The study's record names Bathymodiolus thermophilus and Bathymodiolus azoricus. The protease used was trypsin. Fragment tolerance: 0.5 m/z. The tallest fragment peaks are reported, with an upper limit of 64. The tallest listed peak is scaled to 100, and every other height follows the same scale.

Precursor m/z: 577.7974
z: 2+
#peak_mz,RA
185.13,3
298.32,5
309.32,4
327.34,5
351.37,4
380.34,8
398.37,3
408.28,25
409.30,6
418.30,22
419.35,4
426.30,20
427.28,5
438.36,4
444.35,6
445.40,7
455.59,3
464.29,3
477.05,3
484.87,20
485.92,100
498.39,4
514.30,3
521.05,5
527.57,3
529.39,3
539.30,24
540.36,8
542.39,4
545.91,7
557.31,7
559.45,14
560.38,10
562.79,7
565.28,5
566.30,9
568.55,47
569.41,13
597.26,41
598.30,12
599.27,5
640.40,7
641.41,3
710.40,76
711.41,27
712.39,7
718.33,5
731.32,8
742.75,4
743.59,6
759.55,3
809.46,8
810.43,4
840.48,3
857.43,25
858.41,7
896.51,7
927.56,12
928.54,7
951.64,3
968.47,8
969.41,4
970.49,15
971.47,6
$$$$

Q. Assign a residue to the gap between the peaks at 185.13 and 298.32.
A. Measured gap 113.19 versus residue mass 113.08: a match to leucine or isoleucine (L/I).

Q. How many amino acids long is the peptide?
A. The peptide is 11 residues long.

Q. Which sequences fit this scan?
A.
1. AIIM[Oxidation]GNTSFGK - 99%

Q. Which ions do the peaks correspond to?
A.
- 185.13: b2
- 298.32: b3
- 351.37: y3
- 438.36: y4
- 445.40: b4
- 485.92: y9^2
- 539.30: y5
- 540.36: y5 13C
- 568.55: prec-H2O^2
- 710.40: y7
- 711.41: y7 13C
- 840.48: y8-NH3
- 857.43: y8
- 858.41: y8 13C
- 951.64: b9
- 970.49: y9
- 971.47: y9 13C

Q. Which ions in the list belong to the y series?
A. y3, y4, y5, y7, y8 and y9.

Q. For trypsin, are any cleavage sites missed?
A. No site was missed.